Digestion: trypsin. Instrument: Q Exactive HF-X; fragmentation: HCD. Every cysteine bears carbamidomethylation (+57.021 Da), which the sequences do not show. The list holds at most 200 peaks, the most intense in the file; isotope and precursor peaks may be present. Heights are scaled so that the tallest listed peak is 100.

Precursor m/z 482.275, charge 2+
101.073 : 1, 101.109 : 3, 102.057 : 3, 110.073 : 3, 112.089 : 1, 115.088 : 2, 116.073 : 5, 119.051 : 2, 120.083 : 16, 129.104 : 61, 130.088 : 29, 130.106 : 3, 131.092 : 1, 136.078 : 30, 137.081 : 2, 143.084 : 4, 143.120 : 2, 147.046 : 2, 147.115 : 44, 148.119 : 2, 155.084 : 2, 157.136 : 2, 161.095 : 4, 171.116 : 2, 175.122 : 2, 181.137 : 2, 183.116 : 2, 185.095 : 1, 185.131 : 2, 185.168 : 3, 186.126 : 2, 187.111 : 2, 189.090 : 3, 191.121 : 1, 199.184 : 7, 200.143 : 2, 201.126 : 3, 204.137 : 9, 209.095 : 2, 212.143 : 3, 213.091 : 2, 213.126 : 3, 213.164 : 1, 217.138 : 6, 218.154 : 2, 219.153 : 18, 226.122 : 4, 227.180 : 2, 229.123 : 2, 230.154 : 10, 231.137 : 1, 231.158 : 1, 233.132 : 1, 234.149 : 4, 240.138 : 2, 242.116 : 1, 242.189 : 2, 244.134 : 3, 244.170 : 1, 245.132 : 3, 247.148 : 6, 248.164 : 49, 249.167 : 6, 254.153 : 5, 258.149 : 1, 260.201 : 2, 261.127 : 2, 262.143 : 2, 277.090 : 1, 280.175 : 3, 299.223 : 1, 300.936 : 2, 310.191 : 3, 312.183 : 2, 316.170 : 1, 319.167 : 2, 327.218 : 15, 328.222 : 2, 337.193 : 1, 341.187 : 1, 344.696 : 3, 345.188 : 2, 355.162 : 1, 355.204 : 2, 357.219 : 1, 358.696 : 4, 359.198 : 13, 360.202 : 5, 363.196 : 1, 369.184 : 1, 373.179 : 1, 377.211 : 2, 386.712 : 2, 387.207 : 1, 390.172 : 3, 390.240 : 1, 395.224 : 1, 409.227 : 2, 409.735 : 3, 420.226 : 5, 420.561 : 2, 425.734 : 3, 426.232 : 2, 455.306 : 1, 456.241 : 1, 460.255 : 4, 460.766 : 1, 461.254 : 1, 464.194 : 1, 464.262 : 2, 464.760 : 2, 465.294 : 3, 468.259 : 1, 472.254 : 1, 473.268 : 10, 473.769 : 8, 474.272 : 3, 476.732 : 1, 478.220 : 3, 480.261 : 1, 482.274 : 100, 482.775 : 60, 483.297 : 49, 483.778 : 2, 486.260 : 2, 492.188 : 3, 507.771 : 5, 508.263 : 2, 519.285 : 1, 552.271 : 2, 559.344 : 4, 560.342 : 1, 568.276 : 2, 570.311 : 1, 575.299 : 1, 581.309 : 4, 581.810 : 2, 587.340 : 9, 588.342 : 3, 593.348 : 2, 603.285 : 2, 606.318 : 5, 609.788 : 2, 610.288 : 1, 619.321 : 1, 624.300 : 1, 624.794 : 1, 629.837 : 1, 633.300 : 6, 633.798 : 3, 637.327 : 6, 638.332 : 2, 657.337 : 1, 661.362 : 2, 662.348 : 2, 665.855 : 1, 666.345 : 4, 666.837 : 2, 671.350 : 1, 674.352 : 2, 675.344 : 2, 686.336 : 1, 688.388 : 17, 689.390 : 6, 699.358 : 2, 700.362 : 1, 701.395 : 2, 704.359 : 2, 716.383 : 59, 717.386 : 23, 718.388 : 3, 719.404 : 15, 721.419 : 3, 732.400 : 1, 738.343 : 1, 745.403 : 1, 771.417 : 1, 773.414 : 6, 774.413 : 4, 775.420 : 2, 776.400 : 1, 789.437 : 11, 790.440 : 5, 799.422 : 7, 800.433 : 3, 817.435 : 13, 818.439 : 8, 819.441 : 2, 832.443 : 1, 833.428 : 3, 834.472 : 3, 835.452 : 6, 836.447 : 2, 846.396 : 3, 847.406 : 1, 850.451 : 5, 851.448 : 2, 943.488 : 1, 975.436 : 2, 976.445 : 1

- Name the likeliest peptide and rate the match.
  LGRPYETK
Conf.: 99%

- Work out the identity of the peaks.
  101.109 imm. K, 102.057 imm. E, 112.089 imm. R-NH3, 129.104 y1-H2O, 130.088 y1-NH3, 130.106 y1-H2O iso1, 131.092 y1-NH3 iso1, 136.078 imm. Y, 137.081 imm. Y iso1, 143.120 a2, 147.115 y1, 148.119 y1 iso1, 171.116 b2, 230.154 y2-H2O, 231.137 y2-NH3, 231.158 y2-H2O iso1, 233.132 internal PY-CO, 248.164 y2, 249.167 y2 iso1, 261.127 internal PY, 299.223 a3, 310.191 b3-NH3, 319.167 y5++, 327.218 b3, 328.222 b3 iso1, 358.696 b6++, 359.198 y3-H2O, 360.202 y3-H2O iso1, 377.211 y3, 390.172 internal PYE, 425.734 y7++, 426.232 y7++ iso1, 473.268 parent-H2O++, 473.769 parent-H2O++ iso1, 474.272 parent-H2O++ iso2, 482.274 parent++, 482.775 parent++ iso1, 559.344 a5, 570.311 b5-NH3, 587.340 b5, 588.342 b5 iso1, 619.321 y5-H2O, 637.327 y5, 638.332 y5 iso1, 688.388 a6, 689.390 a6 iso1, 699.358 b6-NH3, 700.362 b6-NH3 iso1, 716.383 b6, 717.386 b6 iso1, 718.388 b6 iso2, 776.400 y6-NH3, 789.437 a7, 790.440 a7 iso1, 799.422 b7-H2O, 817.435 b7, 818.439 b7 iso1, 819.441 b7 iso2, 832.443 y7-H2O, 833.428 y7-NH3, 850.451 y7, 851.448 y7 iso1